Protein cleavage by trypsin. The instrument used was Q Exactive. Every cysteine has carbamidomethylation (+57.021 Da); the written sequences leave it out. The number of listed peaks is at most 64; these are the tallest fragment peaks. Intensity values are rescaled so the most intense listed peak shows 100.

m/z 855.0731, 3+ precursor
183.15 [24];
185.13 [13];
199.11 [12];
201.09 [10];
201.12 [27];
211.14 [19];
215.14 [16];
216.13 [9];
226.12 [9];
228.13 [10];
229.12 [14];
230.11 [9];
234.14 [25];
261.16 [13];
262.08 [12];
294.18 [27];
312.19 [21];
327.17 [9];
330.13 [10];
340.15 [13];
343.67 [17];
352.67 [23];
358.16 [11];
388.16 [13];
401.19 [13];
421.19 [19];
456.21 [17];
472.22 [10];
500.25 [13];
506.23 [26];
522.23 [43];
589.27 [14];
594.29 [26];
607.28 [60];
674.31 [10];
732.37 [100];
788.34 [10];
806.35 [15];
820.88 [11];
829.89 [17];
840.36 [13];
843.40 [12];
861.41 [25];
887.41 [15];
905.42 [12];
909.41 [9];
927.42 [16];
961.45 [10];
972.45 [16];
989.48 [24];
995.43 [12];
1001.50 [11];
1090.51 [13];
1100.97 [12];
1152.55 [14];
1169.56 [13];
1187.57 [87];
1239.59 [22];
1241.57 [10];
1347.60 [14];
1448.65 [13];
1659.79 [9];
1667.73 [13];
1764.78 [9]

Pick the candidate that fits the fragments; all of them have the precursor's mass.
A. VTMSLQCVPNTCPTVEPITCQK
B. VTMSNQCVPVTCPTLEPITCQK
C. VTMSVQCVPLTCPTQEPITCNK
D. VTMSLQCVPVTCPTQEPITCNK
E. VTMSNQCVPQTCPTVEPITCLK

The peptide is VTMSVQCVPLTCPTQEPITCNK (C).

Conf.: 0.99
Interpreted peaks: 261.16: y2 +NK, 421.19: y3 +C, 522.23: y4 +T, 732.37: y6 +PI, 861.41: y7 +E, 989.48: y8 +Q, 1090.51: y9 +T, 1187.57: y10 +P, 594.29: y10++, 1347.60: y11 +C, 674.31: y11++, 1448.65: y12 +T, 829.89: y14++ +PL, 201.12: b2 +VT, 806.35: b7, 905.42: b8 +V, 843.40: y7-H2O, 972.45: y8-NH3, 1169.56: y10-H2O, 820.88: y14-H2O++, 401.19: b4-H2O, 500.25: b5-H2O, 788.34: b7-H2O, 887.41: b8-H2O, 183.15: internal PL-CO, 199.11: internal PT, 211.14: internal PL, 215.14: internal LT, 228.13: internal VQ, 230.11: internal TQ, 262.08: internal TC, 294.18: internal PLT-H2O, 312.19: internal PLT, 327.17: internal PTQ, 388.16: internal VQC, 456.21: internal PTQE, 472.22: internal PLTC
Probable co-eluting peptide: RSFDTPPPPMDEGHDFYQTISK [z=3] - 234.14: y2, 506.23: b4, 607.28: b5, 1241.57: b11, 1667.73: y14, 1764.78: y15